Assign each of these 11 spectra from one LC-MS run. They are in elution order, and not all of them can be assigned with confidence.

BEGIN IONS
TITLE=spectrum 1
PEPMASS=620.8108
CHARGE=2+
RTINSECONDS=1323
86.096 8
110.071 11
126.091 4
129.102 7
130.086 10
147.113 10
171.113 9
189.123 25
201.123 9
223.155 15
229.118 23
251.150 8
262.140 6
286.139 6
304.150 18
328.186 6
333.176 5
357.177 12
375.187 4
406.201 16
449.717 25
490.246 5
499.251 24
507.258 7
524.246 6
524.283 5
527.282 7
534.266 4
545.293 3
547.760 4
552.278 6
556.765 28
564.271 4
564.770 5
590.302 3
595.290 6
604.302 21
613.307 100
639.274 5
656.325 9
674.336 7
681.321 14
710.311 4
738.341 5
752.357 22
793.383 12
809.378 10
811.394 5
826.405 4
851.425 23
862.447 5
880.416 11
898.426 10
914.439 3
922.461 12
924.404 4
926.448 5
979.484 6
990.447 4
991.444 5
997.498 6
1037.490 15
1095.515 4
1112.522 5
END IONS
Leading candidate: IDVSHE[Carbamidomethyl]AVADK - 0.40; else IDVSH[Carbamidomethyl]EAVADK - 0.35
Measured neutral mass: 1239.607 Da
Labelled peaks for the first candidate: 147.113 (y1+), 262.140 (y2+), 333.176 (y3+), 826.405 (y7+), 564.271 (y10++), 229.118 (b2+), 328.186 (b3+), 552.278 (b5+), 738.341 (b6+), 809.378 (b7+), 979.484 (b9+), 490.246 (b9++), 547.760 (b10++), 129.102 (y1-H2O+), 130.086 (y1-NH3+), 534.266 (b5-H2O+), 201.123 (a2+), 524.283 (a5+), 86.096 (imm(L/I)), 110.071 (imm(H)), 564.770 (y10++ M+1)

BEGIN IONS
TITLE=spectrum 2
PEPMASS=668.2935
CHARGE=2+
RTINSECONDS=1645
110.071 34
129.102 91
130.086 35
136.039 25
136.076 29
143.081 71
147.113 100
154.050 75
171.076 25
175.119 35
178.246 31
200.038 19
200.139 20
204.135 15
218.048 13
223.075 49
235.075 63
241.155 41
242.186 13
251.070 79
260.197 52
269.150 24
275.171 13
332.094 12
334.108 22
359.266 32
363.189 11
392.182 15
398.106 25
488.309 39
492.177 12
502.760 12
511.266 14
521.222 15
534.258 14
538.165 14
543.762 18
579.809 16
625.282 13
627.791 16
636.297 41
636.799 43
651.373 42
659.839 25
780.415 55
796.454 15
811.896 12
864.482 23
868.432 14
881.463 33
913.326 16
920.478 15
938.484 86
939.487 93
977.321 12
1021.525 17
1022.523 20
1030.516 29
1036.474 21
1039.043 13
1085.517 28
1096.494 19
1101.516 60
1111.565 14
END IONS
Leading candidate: SM[Dioxidation]M[Oxidation]GTEYEVIK - 0.90
Molecular formula: C55H90N12O22S2
Monoisotopic mass: 1334.5734 Da
Precursor mass error: -0.7 ppm
Measured neutral mass: 1334.572 Da
Labelled peaks: 147.113 (y1+), 260.197 (y2+), 359.266 (y3+), 488.309 (y4+), 651.373 (y5+), 780.415 (y6+), 881.463 (y7+), 938.484 (y8+), 1085.517 (y9+), 251.070 (b2+), 398.106 (b3+), 977.321 (b8+), 129.102 (y1-H2O+), 130.086 (y1-NH3+), 242.186 (y2-H2O+), 920.478 (y8-H2O+), 1021.525 (y9-CH4SO+), 534.258 (y9-H2O++), 334.108 (b3-CH4SO+), 492.177 (b5-CH4SO+), 538.165 (b5-H2O+), 913.326 (b8-CH4SO+), 223.075 (a2+), 636.297 (precursor-CH4SO++), 392.182 (int YEV), 521.222 (int EYEV), 136.076 (imm(Y)), 636.799 (precursor-CH4SO++ M+1), 939.487 (y8+ M+1), 1022.523 (y9-CH4SO+ M+1)

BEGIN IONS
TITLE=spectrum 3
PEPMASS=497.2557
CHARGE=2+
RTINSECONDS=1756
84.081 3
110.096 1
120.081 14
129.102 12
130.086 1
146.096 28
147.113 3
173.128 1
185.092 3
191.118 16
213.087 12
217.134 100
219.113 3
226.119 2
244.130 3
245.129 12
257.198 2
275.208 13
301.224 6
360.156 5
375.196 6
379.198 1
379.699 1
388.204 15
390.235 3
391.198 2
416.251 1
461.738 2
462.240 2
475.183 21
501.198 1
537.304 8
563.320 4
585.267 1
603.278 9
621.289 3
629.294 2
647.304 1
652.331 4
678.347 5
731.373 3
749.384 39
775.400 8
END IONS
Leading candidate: [Delta:H(2)C(2)]-AFPDFDKK - 0.50
Measured neutral mass: 992.497 Da
Labelled peaks: 147.113 (y1+), 275.208 (y2+), 390.235 (y3+), 537.304 (y4+), 652.331 (y5+), 749.384 (y6+), 375.196 (y6++), 245.129 (b2+), 129.102 (y1-H2O+), 130.086 (y1-NH3+), 257.198 (y2-H2O+), 731.373 (y6-H2O+), 217.134 (a2+), 185.092 (int PD-CO), 213.087 (int PD), 244.130 (int DK), 360.156 (int FPD), 391.198 (int FDK), 475.183 (int PDFD), 603.278 (int PDFDK), 84.081 (imm(K-NH3)), 120.081 (imm(F))

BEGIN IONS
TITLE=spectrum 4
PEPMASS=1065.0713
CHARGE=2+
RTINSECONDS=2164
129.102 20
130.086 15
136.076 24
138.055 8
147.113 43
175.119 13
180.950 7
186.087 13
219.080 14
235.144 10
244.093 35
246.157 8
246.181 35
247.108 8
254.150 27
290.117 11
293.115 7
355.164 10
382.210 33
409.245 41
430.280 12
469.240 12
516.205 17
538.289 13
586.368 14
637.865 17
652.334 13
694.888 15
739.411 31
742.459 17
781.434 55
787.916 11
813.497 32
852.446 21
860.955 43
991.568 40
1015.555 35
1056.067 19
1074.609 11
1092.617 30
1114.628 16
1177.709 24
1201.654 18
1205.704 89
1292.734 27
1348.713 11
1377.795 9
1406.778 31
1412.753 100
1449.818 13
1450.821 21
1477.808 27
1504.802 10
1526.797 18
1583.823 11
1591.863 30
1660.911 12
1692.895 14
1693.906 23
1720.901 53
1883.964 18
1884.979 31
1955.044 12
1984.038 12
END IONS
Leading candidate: [Delta:H(2)C(2)]-GGLQSGVRPITISNANEYVK - 0.45
Measured neutral mass: 2128.128 Da
Labelled peaks: 147.113 (y1+), 246.181 (y2+), 409.245 (y3+), 538.289 (y4+), 652.334 (y5+), 1348.713 (y12+), 1504.802 (y13+), 1660.911 (y15+), 254.150 (b3+), 382.210 (b4+), 469.240 (b5+), 781.434 (b8+), 991.568 (b10+), 1092.617 (b11+), 1205.704 (b12+), 1292.734 (b13+), 1406.778 (b14+), 1477.808 (b15+), 739.411 (b15++), 1591.863 (b16+), 1720.901 (b17+), 860.955 (b17++), 1883.964 (b18+), 129.102 (y1-H2O+), 130.086 (y1-NH3+), 1074.609 (b11-H2O+), 637.865 (b13-H2O++), 694.888 (b14-H2O++), 787.916 (b16-NH3++), 852.446 (b17-NH3++), 1177.709 (a12+), 1449.818 (a15+), 1692.895 (a17+), 1056.067 (precursor-H2O++), 186.087 (int NA), 244.093 (int NE), 293.115 (int EY), 136.076 (imm(Y)), 1450.821 (a15+ M+1), 1693.906 (a17+ M+1), 1884.979 (b18+ M+1)

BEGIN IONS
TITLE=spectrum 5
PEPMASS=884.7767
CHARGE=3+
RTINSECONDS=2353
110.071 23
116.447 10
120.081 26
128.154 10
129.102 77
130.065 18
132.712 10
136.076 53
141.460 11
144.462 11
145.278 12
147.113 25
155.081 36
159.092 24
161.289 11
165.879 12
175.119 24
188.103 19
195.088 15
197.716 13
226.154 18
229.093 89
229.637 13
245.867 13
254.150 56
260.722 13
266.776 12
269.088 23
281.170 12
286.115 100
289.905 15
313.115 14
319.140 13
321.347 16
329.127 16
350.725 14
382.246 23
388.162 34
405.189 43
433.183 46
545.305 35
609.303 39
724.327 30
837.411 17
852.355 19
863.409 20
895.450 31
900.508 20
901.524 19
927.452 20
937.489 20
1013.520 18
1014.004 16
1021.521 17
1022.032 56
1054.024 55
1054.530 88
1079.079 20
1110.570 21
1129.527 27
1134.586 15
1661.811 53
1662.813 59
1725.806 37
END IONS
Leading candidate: NNGFIPGVKPGK[Formyl]NTAEYIDSVM[Oxidation]TR - 0.30; else NNGFIPGVKPGKNT[Formyl]AEYIDSVM[Oxidation]TR - 0.10
Measured neutral mass: 2651.308 Da
Labelled peaks for the first candidate: 175.119 (y1+), 609.303 (y5+), 724.327 (y6+), 837.411 (y7+), 1129.527 (y9+), 1725.806 (y15+), 863.409 (y15++), 927.452 (y16++), 1054.024 (y19++), 1110.570 (y20++), 229.093 (b2+), 286.115 (b3+), 433.183 (b4+), 405.189 (y3-H2O+), 545.305 (y5-CH4SO+), 1661.811 (y15-CH4SO+), 1022.032 (y19-CH4SO++), 269.088 (b3-NH3+), 1014.004 (b19-NH3++), 254.150 (int PGV), 319.140 (int NGF), 382.246 (int PGVK), 120.081 (imm(F)), 136.076 (imm(Y)), 1054.530 (y19++ M+1), 1662.813 (y15-CH4SO+ M+1)

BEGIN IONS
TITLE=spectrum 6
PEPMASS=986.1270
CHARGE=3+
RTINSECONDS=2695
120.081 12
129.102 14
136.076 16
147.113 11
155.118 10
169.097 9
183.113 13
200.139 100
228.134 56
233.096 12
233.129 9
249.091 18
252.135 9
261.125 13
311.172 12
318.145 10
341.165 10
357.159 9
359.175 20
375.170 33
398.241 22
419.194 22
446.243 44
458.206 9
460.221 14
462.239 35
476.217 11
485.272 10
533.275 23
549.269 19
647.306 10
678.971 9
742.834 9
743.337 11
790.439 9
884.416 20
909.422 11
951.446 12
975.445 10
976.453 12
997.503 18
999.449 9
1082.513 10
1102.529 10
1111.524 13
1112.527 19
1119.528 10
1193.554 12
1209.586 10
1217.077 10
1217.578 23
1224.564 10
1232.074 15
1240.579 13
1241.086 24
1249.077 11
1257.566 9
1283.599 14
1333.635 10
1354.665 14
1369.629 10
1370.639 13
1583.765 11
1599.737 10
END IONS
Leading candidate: NLM[Oxidation]TPYGTLN[Deamidated]NHTQLEDLSTYSPAMK - 0.55; else NLM[Oxidation]TPYGTLNN[Deamidated]HTQLEDLSTYSPAMK - 0.45
Measured neutral mass: 2955.359 Da
Labelled peaks for the first candidate: 147.113 (y1+), 446.243 (y4+), 533.275 (y5+), 884.416 (y8+), 997.503 (y9+), 1112.527 (y10+), 1354.665 (y12+), 1583.765 (y14+), 975.445 (y17++), 1082.513 (y19++), 1241.086 (y22++), 228.134 (b2+), 375.170 (b3+), 476.217 (b4+), 129.102 (y1-H2O+), 261.125 (y2-NH3+), 909.422 (y16-NH3++), 1232.074 (y22-H2O++), 311.172 (b3-CH4SO+), 357.159 (b3-H2O+), 458.206 (b4-H2O+), 200.139 (a2+), 169.097 (int PA), 249.091 (int M[Oxidation]T), 318.145 (int PYG), 419.194 (int TPYG), 647.306 (int PYGTLN[Deamidated]), 136.076 (imm(Y))

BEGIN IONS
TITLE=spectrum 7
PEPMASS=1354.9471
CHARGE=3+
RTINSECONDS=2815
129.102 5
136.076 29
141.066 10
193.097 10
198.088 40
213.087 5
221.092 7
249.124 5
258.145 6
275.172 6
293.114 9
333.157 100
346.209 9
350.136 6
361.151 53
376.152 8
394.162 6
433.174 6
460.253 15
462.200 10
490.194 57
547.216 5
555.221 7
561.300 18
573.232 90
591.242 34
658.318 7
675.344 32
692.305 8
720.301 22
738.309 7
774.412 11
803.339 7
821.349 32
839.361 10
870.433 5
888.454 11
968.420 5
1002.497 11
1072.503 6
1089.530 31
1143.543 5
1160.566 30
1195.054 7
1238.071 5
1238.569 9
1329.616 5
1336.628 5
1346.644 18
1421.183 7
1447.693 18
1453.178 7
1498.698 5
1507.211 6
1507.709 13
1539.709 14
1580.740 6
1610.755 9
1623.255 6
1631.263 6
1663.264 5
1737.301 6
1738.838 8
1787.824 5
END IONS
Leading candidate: [Delta:H(2)C(2)]-GGGYETFTFGDGLM[Oxidation]LSHYAYDKYTWASNNVNTNAQK - 0.90
Monoisotopic mass: 4061.8166 Da
Precursor mass error: +0.7 ppm
Measured neutral mass: 4061.819 Da
Labelled peaks: 275.172 (y2+), 346.209 (y3+), 460.253 (y4+), 561.300 (y5+), 675.344 (y6+), 774.412 (y7+), 888.454 (y8+), 1002.497 (y9+), 1089.530 (y10+), 1160.566 (y11+), 1346.644 (y12+), 1447.693 (y13+), 1610.755 (y14+), 1738.838 (y15+), 1238.071 (y21++), 1453.178 (y25++), 1663.264 (y29++), 141.066 (b2+), 198.088 (b3+), 361.151 (b4+), 490.194 (b5+), 591.242 (b6+), 738.309 (b7+), 839.361 (b8+), 129.102 (y1-H2O+), 258.145 (y2-NH3+), 658.318 (y6-NH3+), 1072.503 (y10-NH3+), 1143.543 (y11-NH3+), 1329.616 (y12-NH3+), 1421.183 (y25-CH4SO++), 1631.263 (y29-CH4SO++), 573.232 (b6-H2O+), 720.301 (b7-H2O+), 821.349 (b8-H2O+), 968.420 (b9-H2O+), 333.157 (a4+), 462.200 (a5+), 193.097 (int GY-CO), 221.092 (int GY), 249.124 (int TF), 293.114 (int YE), 350.136 (int GYE), 376.152 (int YET-H2O), 394.162 (int YET), 433.174 (int DGLM[Oxidation]), 136.076 (imm(Y)), 1238.569 (y21++ M+1)

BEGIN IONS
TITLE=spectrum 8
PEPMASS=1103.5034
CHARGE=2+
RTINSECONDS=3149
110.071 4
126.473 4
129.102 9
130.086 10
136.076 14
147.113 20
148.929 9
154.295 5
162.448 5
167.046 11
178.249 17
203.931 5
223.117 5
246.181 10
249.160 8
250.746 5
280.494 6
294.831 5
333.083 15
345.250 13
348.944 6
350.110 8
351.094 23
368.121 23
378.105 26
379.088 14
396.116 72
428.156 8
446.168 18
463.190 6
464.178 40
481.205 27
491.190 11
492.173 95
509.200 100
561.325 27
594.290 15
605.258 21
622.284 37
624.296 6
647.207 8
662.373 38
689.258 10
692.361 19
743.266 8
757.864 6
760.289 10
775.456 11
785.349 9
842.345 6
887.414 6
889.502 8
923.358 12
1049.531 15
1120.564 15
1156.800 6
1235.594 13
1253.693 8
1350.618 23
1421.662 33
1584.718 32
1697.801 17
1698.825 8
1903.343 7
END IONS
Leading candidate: SGDNILYADDAC[Carbamidomethyl]NITSEVVK and a sodium ion in place of a proton (+21.982 Da), position not fixed by the fragments - 0.90
Measured neutral mass: 2204.992 Da
Labelled peaks: 147.113 (y1+), 246.181 (y2+), 345.250 (y3+), 561.325 (y5+), 662.373 (y6+), 775.456 (y7+), 889.502 (y8+), 1049.531 (y9+), 1120.564 (y10+), 1235.594 (y11+), 1350.618 (y12+), 1421.662 (y13+), 1584.718 (y14+), 1697.801 (y15+), 396.116 (b4+), 509.200 (b5+), 622.284 (b6+), 785.349 (b7+), 129.102 (y1-H2O+), 130.086 (y1-NH3+), 378.105 (b4-H2O+), 379.088 (b4-NH3+), 491.190 (b5-H2O+), 492.173 (b5-NH3+), 605.258 (b6-NH3+), 368.121 (a4+), 481.205 (a5+), 594.290 (a6+), 136.076 (imm(Y))

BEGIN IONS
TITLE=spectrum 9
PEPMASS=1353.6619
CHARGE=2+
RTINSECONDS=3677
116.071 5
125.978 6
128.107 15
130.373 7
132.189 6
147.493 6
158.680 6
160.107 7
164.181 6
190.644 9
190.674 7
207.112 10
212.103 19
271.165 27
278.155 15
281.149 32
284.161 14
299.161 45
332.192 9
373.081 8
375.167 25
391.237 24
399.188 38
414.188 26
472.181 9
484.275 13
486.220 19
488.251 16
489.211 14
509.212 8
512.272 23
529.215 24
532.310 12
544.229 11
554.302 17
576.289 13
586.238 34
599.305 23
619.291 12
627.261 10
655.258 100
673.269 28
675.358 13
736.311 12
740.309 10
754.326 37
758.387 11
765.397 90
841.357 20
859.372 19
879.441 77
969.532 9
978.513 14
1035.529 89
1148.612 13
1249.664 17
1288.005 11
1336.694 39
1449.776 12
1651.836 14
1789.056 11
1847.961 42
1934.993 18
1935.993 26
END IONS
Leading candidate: [Carbamidomethyl]-IENDGSVSPVSDISTLGVNPNYLMK - 0.70
Measured neutral mass: 2705.309 Da
Labelled peaks: 278.155 (y2+), 391.237 (y3+), 554.302 (y4+), 765.397 (y6+), 879.441 (y7+), 978.513 (y8+), 1035.529 (y9+), 1148.612 (y10+), 1249.664 (y11+), 1336.694 (y12+), 1449.776 (y13+), 1651.836 (y15+), 1847.961 (y17+), 1934.993 (y18+), 859.372 (b8+), 212.103 (int NP), 284.161 (int VSP), 375.167 (int PNY), 399.188 (int PVSD), 488.251 (int PNYL), 489.211 (int NPNY), 512.272 (int PVSDI), 599.305 (int PVSDIS), 619.291 (int PNYLM), 1935.993 (y18+ M+1)

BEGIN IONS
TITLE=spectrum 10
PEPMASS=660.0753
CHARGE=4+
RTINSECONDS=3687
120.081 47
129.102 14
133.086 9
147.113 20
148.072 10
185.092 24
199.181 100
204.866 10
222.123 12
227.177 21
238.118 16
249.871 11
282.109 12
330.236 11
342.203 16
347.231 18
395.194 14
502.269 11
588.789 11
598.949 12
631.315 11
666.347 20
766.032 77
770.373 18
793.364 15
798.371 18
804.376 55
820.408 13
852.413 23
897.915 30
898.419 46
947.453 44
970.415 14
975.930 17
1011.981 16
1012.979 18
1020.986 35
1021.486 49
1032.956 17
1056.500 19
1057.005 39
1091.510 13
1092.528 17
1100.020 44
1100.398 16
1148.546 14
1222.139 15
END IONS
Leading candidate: IIDPSAFVSQSSVIGVFGEGFDSIK with a calcium ion in place of two protons (+37.947 Da); the site is not settled - 0.40
Measured neutral mass: 2636.272 Da
Labelled peaks: 147.113 (y1+), 347.231 (y3+), 666.347 (y6+), 897.915 (y17++), 947.453 (y18++), 1020.986 (y19++), 1056.500 (y20++), 1100.020 (y21++), 1148.546 (y22++), 227.177 (b2+), 342.203 (b3+), 129.102 (y1-H2O+), 1011.981 (y19-H2O++), 1091.510 (y21-NH3++), 199.181 (a2+), 185.092 (int PS), 502.269 (int PSAFV), 120.081 (imm(F)), 898.419 (y17++ M+1), 1021.486 (y19++ M+1), 1057.005 (y20++ M+1)

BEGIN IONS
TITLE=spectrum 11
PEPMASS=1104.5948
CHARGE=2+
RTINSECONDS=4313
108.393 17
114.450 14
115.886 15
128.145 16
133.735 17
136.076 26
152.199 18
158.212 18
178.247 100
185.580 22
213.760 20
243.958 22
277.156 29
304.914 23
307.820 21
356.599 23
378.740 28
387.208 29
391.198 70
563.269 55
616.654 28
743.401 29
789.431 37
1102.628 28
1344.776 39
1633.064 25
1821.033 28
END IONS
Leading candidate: LYNMTAGIIESLLLIE[Methyl]DASK - 0.15; else LYNMTAGIIESLLLLE[Methyl]DASK - 0.15
Measured neutral mass: 2207.175 Da
Labelled peaks for the first candidate: 563.269 (y5+), 789.431 (y7+), 1102.628 (y10+), 1344.776 (y12+), 277.156 (b2+), 391.198 (b3+), 136.076 (imm(Y))

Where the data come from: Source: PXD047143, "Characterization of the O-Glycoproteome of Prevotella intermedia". The sample was obtained from Prevotella intermedia ATCC 25611 = DSM 20706. The sample: strain: ATCC 25611. enzyme=trypsin. Note that the instrument was Orbitrap Fusion Lumos.